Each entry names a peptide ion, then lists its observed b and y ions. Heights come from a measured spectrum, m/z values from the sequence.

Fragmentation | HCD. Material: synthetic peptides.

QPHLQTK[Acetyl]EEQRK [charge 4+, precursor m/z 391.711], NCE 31
147.113	20	y1
216.140	9	y3^2
226.119	3	b2
280.661	5	y4^2
287.159	12	y6^3
303.214	17	y2
363.178	4	b3
430.235	67	y6^2
431.272	33	y3
446.909	19	y10^3
476.262	38	b4
479.260	5	y11^3
480.759	50	y7^2
544.788	12	y8^2
560.315	63	y4
601.330	17	y9^2
669.860	5	y10^2
689.358	100	y5
705.368	22	b6
859.463	20	y6
960.511	15	y7

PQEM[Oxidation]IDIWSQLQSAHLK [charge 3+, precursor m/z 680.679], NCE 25
147.113	10	y1
226.119	17	b2
260.197	10	y2
355.161	7	b3
397.256	14	y3
398.737	10	y7^2
462.767	10	y8^2
468.293	10	y4
502.197	10	b4
506.283	34	y9^2
555.325	34	y5
599.322	21	y10^2
615.281	24	b5
655.864	10	y11^2
683.383	76	y6
730.308	45	b6
796.468	55	y7
843.392	100	b7
890.920	14	b15^2
907.959	24	y15^2
924.526	38	y8
947.462	14	b16^2
1011.558	59	y9
1029.471	21	b8
1116.503	7	b9
1197.637	14	y10
1244.562	10	b10

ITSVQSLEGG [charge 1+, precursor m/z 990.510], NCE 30
215.139	100	b2
262.103	39	y3
302.171	58	b3
375.187	33	y4
401.239	69	b4
462.219	28	y5
529.298	97	b5
590.278	72	y6
616.330	86	b6
729.414	22	b7
858.457	31	b8

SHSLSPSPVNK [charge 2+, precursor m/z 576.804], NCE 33
147.113	7	y1
225.098	100	b2
261.156	22	y2
312.130	22	b3
360.224	1	y3
397.196	2	b8^2
425.214	6	b4
457.277	23	y4
512.246	13	b5
533.288	9	y10^2
544.309	4	y5
641.362	30	y6
696.331	8	b7
728.394	22	y7
841.478	16	y8
892.452	6	b9
928.510	49	y9
1006.495	2	b10

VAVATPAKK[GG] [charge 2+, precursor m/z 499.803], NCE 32
171.113	70	b2
261.156	8	y1
270.181	29	b3
329.698	9	y5^2
341.218	9	b4
389.251	28	y2
460.288	11	y3
557.341	100	y4
658.388	48	y5
729.425	69	y6
828.494	25	y7
899.531	10	y8

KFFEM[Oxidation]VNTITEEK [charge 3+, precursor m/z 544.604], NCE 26
147.113	7	y1
253.626	1	y4^2
276.155	19	y2
310.169	4	y5^2
350.162	41	b5^2
360.692	3	y6^2
405.198	9	y3
417.714	3	y7^2
423.239	9	b3
456.718	6	b7^2
506.246	100	y4
507.242	47	b8^2
552.282	20	b4
605.287	3	y10^2
614.308	1	b10^2
619.330	42	y5
699.317	55	b5
720.377	52	y6
743.350	6	b12^2
798.385	28	b6
834.420	40	y7
912.428	15	b7
933.489	7	y8
1013.476	16	b8

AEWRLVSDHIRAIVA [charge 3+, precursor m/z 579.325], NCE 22
189.123	31	y2
201.087	8	b2
390.248	42	y7^2
479.243	8	b8^2
491.277	8	y9^2
529.346	19	y5
547.773	38	b9^2
604.315	12	b10^2
642.430	19	y6
717.884	8	b12^2
755.420	4	b6
768.444	15	y13^2
774.426	100	b13^2
823.960	73	b14^2
832.965	8	y14^2
957.479	15	b8
981.548	8	y9

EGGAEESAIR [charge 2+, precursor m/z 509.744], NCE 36
175.119	39	y1
187.071	4	b2
244.093	6	b3
288.203	16	y2
315.130	3	b4
359.240	21	y3
446.272	84	y4
575.315	100	y5
704.357	79	y6
775.394	14	y7
832.416	20	y8
889.437	16	y9

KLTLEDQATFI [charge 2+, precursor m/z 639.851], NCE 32
132.102	43	y1
242.186	8	b2
279.170	100	y2
343.234	8	b3
380.218	4	y3
414.727	6	b7^2
450.245	6	b8^2
456.318	9	b4
500.769	10	b9^2
574.303	3	b10^2
579.314	4	y5
585.361	17	b5
694.341	7	y6
700.388	19	b6
828.446	26	b7
899.483	28	b8
1000.531	46	b9
1147.599	10	b10

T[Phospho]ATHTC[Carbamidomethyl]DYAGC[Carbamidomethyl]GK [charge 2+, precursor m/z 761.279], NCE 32
147.113	9	y1
204.134	36	y2
364.165	21	y3
421.186	35	y4
492.223	22	y5
584.729	100	y10^2
655.287	34	y6
770.314	18	y7
930.344	40	y8
1031.392	66	y9
1168.451	28	y10

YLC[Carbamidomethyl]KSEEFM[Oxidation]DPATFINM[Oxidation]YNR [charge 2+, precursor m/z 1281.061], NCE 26
437.185	15	b3
713.304	15	y5
781.355	15	b6
826.388	8	y6
910.398	15	b7
973.456	8	y7
1057.466	8	b8
1074.504	8	y8
1142.987	8	y18^2
1204.501	8	b9
1242.594	100	y10
1319.528	69	b10
1357.620	15	y11

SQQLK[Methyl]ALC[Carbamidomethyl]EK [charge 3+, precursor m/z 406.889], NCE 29
147.113	34	y1
216.098	39	b2
276.155	13	y2
344.156	8	b3
381.713	30	y6^2
436.186	36	y3
438.255	44	y7^2
502.284	100	y8^2
549.270	32	y4
566.313	43	y9^2
620.307	33	y5
670.388	4	b6
762.418	21	y6
875.502	8	y7